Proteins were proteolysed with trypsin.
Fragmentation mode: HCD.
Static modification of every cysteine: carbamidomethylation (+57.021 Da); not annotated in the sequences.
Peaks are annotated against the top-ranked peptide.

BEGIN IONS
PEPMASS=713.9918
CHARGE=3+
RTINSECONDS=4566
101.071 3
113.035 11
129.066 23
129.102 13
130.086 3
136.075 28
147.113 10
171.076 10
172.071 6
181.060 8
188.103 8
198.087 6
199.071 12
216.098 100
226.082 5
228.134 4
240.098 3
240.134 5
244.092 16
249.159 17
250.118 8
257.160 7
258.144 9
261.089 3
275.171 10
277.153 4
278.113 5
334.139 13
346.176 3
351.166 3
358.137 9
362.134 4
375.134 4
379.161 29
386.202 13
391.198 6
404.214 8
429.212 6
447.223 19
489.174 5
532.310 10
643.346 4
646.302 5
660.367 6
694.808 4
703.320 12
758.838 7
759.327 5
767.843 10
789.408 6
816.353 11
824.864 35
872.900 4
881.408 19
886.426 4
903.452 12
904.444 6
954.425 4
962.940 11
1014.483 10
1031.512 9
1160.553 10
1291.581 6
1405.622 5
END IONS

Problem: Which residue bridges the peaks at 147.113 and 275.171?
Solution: The difference is 128.058, which corresponds to glutamine (Q), residue mass 128.059.

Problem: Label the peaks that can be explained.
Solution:
mz,ion
147.11,y1 +K
275.17,y2 +Q
404.21,y3 +E
532.31,y4 +K
660.37,y5 +Q
789.41,y6 +E
903.45,y7 +N
1031.51,y8 +Q
1160.55,y9 +E
646.30,y10^2+ +M
703.32,y11^2+ +N
767.84,y12^2+ +E
824.86,y13^2+ +N
881.41,y14^2+ +I
962.94,y15^2+ +Y
216.10,b2 +TN
379.16,b3 +Y
129.10,y1-H2O
130.09,y1-NH3
257.16,y2-H2O
258.14,y2-NH3
386.20,y3-H2O
643.35,y5-NH3
886.43,y7-NH3
1014.48,y8-NH3
694.81,y11-NH3^2+
758.84,y12-H2O^2+
759.33,y12-NH3^2+
816.35,y13-NH3^2+
872.90,y14-NH3^2+
954.43,y15-NH3^2+
198.09,b2-H2O
199.07,b2-NH3
362.13,b3-NH3
188.10,a2
351.17,a3
226.08,int NE-H2O
228.13,int IN
244.09,int NE
249.16,int YI-CO
250.12,int NY-CO
261.09,int ME
277.15,int YI
278.11,int NY
358.14,int NEN
375.13,int ENM
391.20,int NYI
489.17,int NENM
101.07,Imm-Q
136.08,Imm-Y

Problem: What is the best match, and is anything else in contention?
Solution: TNYINENMEQNEQKEQK
Confidence: very strong, 99%